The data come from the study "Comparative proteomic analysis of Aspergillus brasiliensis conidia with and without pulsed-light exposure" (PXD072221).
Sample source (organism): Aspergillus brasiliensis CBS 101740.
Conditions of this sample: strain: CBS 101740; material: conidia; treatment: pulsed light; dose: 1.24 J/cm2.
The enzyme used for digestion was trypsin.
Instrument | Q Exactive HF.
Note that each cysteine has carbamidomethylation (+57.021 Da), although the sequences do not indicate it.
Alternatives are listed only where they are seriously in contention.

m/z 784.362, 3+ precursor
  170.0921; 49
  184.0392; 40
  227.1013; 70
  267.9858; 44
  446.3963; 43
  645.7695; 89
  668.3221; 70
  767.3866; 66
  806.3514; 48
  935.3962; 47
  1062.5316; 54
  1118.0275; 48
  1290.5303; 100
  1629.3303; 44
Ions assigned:
806.3514,y7
935.3962,y8 +E
1290.5303,y11 +PEE
645.7695,y11^2+
668.3221,b7-H2O
767.3866,b8-H2O
227.1013,int. PE
Putative peptide: EGADVTIVYLPEEEEDAQDTK (tentative)
Precursor neutral mass: 2350.064 Da